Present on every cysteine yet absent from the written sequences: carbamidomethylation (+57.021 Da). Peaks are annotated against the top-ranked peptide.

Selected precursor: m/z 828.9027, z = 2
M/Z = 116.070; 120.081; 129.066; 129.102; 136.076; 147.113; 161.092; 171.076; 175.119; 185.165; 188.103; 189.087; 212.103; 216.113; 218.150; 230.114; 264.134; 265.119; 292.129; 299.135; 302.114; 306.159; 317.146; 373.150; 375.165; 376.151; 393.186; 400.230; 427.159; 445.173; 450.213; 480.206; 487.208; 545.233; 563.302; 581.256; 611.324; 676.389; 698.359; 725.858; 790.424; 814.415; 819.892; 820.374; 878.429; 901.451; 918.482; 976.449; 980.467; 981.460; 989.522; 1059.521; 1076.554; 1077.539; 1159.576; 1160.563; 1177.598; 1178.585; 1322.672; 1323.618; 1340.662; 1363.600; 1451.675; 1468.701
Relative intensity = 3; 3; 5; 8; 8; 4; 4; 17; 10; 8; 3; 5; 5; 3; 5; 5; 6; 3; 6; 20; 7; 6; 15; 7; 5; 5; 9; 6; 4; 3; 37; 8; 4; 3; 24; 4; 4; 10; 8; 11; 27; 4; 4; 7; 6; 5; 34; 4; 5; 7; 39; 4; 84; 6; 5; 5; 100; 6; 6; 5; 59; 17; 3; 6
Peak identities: 175.119 y1, 306.159 y2, 393.186 y3, 450.213 y4, 563.302 y5, 676.389 y6, 790.424 y7, 918.482 y8, 989.522 y9, 1076.554 y10, 1177.598 y11, 1340.662 y12, 189.087 b2, 317.146 b3, 480.206 b4, 581.256 b5, 901.451 y8-NH3, 1059.521 y10-NH3, 1159.576 y11-H2O, 1160.563 y11-NH3, 725.858 y13-H2O(2+), 171.076 b2-H2O, 299.135 b3-H2O, 161.092 a2, 819.892 parent-H2O(2+), 212.103 internal TQ-H2O, 230.114 internal TQ, 264.134 internal QY-CO, 265.119 internal YT, 292.129 internal QY, 136.076 Y immonium
Top hit: STQYTSAQNLLGSMR
Assignment confidence: confident
Elemental formula: C68H113N21O25S
Calculated mass: 1655.7937 Da
Precursor mass error: -1.7 ppm
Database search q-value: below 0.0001

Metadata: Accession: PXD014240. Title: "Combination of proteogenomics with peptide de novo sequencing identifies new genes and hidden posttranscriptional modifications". Sample species: Sordaria macrospora. For digestion, trypsin was used.